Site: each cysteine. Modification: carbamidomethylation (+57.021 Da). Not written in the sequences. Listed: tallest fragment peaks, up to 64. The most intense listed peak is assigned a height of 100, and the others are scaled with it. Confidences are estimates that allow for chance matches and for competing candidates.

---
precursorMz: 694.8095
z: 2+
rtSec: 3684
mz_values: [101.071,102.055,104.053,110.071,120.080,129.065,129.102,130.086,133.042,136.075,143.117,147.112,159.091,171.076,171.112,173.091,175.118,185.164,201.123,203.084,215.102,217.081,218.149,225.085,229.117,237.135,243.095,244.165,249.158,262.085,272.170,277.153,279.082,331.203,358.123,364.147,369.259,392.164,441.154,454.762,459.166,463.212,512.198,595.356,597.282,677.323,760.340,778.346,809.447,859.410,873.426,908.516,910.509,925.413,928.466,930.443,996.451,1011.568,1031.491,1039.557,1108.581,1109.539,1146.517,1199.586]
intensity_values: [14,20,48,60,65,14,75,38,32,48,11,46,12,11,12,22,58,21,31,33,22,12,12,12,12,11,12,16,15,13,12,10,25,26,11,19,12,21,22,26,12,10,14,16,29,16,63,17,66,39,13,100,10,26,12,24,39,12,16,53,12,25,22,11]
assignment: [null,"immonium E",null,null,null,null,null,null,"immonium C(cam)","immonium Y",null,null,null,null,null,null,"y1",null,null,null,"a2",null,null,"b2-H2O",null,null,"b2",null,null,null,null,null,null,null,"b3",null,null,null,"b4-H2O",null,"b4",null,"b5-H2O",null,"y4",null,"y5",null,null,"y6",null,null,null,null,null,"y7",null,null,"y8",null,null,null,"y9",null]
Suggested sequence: [+42.0106]-AEDTAVYYCVR 85%
PTMs: acetylation on the N-terminus
Chemical formula: C60H89N15O21S
Calculated monoisotopic mass: 1387.6078 Da
Cleavages seen: 7 of 10
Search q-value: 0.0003
Protein match: Probable non-functional immunoglobulin heavy variable 3-35 (IGHV3-35, A0A0C4DH35)
Position in protein: 107-117
Residues the ladder does not order: A1-E2, Y8-V10

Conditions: The biological source of the sample is Homo sapiens. Protein cleavage by trypsin. For these measurements the instrument was Q Exactive HF.